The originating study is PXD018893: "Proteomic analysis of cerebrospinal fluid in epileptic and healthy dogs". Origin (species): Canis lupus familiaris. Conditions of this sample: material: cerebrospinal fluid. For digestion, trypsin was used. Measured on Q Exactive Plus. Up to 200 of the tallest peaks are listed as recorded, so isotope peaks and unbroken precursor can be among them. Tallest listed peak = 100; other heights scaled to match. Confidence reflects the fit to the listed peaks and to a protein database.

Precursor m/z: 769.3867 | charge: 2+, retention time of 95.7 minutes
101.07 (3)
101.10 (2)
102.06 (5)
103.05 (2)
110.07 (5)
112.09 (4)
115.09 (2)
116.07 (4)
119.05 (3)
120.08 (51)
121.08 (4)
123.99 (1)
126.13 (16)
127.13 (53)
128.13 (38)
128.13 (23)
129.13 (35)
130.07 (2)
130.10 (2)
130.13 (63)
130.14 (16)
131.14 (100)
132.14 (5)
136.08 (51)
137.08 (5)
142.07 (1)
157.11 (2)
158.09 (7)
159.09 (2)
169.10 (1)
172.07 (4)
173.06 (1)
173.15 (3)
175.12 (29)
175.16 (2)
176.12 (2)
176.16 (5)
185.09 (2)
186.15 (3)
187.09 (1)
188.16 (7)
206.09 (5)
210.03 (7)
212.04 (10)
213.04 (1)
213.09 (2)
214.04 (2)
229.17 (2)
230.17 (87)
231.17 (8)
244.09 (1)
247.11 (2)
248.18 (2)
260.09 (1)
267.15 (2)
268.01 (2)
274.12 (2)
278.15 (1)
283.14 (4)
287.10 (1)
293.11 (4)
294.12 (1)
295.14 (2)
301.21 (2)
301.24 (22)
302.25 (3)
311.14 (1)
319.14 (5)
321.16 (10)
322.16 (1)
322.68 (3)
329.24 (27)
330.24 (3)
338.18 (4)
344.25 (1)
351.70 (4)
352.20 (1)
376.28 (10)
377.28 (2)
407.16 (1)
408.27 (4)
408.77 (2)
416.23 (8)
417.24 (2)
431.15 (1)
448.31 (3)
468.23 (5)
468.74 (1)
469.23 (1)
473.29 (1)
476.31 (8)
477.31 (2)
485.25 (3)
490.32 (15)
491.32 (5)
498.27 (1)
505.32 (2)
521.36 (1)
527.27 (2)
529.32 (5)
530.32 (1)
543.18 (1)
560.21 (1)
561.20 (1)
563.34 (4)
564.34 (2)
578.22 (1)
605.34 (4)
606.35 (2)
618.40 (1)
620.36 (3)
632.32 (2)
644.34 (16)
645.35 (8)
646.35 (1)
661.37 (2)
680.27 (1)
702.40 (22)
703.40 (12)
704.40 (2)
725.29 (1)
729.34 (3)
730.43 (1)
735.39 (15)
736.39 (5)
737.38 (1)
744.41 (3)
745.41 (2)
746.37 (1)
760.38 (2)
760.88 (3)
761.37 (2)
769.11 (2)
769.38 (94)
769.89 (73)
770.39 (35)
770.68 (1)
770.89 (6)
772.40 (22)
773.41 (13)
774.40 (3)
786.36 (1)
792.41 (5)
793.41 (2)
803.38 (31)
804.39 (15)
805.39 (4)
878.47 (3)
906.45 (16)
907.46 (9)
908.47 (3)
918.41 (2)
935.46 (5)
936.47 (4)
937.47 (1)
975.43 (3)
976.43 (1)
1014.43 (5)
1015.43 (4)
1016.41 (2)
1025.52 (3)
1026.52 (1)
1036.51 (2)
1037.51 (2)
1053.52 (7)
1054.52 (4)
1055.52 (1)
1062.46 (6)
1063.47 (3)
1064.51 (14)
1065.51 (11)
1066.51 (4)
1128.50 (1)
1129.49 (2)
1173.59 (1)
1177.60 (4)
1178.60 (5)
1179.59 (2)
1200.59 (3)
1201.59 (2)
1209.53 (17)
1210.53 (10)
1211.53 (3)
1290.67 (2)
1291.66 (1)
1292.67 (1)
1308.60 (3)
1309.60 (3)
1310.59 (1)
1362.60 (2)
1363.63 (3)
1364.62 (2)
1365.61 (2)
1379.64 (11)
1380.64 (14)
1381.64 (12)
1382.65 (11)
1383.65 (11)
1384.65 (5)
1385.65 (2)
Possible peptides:
- (+229.16)-VFSGDGNFFYR | 99%
Chemical formula: C70[13C]4H101N16[15N]O19; Error: +1.6 ppm; Cleavages seen: 10 of 10; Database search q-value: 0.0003; Precursor neutral mass: 1536.759 Da; Order not fixed by the main ion series: none
Peaks accounted for: 112.09 [immonium R-NH3], 120.08 [immonium F], 121.08 [immonium F M+1], 126.13 [reporter ion], 127.13 [reporter ion], 128.13 [reporter ion], 128.13 [reporter ion], 129.13 [reporter ion], 130.13 [reporter ion], 130.14 [reporter ion], 131.14 [reporter ion], 132.14 [reporter ion M+1], 136.08 [immonium Y], 137.08 [immonium Y M+1], 157.11 [y1-H2O], 158.09 [y1-NH3], 172.07 [int(GN)], 173.06 [int(GD)], 175.12 [y1], 176.12 [y1 M+1], 230.17 [cleaved tag], 231.17 [cleaved tag M+1], 260.09 [int(SGD)], 267.15 [int(FF-CO)], 283.14 [int(FY-CO)], 287.10 [int(DGN)], 295.14 [int(FF)], 301.24 [a1], 302.25 [a1 M+1], 311.14 [int(FY)], 319.14 [int(GNF)], 321.16 [y2-NH3], 322.16 [y2-NH3 M+1], 329.24 [b1], 330.24 [b1 M+1], 338.18 [y2], 407.16 [int(FSGD)], 448.31 [a2], 468.23 [y3-NH3], 469.23 [y3-NH3 M+1], 476.31 [b2], 477.31 [b2 M+1], 485.25 [y3], 563.34 [b3], 564.34 [b3 M+1], 620.36 [b4], 632.32 [y4], 729.34 [y5-NH3], 735.39 [b5], 736.39 [b5 M+1], 760.38 [parent-H2O(2+)], 760.88 [parent-NH3(2+)], 769.38 [parent(2+)], 769.89 [parent(2+) M+1], 770.39 [parent(2+) M+2], 770.89 [parent(2+) M+3], 786.36 [y6-NH3], 792.41 [b6], 793.41 [b6 M+1], 803.38 [y6], 804.39 [y6 M+1], 805.39 [y6 M+2], 906.45 [b7], 907.46 [b7 M+1], 908.47 [b7 M+2], 918.41 [y7], 975.43 [y8], 976.43 [y8 M+1], 1025.52 [a8], 1026.52 [a8 M+1], 1053.52 [b8], 1054.52 [b8 M+1], 1055.52 [b8 M+2], 1062.46 [y9], 1063.47 [y9 M+1], 1200.59 [b9], 1201.59 [b9 M+1], 1209.53 [y10], 1210.53 [y10 M+1], 1211.53 [y10 M+2]